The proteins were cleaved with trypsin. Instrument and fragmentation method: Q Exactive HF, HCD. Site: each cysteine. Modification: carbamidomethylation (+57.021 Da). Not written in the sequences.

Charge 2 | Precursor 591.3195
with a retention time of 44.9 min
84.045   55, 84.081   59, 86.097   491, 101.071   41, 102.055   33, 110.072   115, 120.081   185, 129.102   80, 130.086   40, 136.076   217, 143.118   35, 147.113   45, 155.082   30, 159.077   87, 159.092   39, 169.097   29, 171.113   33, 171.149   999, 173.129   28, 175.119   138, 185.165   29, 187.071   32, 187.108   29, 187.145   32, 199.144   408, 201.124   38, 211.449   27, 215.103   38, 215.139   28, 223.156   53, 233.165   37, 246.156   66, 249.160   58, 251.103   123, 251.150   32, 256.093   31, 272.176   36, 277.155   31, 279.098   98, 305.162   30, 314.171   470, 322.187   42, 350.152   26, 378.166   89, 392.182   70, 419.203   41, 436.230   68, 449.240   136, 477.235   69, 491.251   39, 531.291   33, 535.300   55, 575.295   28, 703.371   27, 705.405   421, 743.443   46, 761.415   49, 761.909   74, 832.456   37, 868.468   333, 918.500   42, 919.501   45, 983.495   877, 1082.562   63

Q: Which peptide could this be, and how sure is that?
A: VVDYIGVNFR
Confidence: 99%

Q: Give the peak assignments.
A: a(2) (171.149), y(8) (983.495), imm L/I (86.097), b(3) (314.171), y(6) (705.405), b(2) (199.144), y(7) (868.468), imm Y (136.076), imm F (120.081), y(1) (175.119), a(4) (449.240), int DY-CO (251.103), int DY (279.098), int VDY (378.166), int DYI (392.182), b(4) (477.235), y(3) (436.230), y(9) (1082.562), int YI-CO (249.160), y(4) (535.300), y(2) (322.187), y(3)-NH3 (419.203), int VDYI (491.251), int VD (215.103), int IG-CO (143.118), int IG (171.113), int YI (277.155), y(2)-NH3 (305.162), int VD-CO (187.108), y(5)-NH3 (575.295)

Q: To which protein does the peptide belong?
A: Uncharacterized protein (PHG367, Q7WWX5), residues 36 to 45.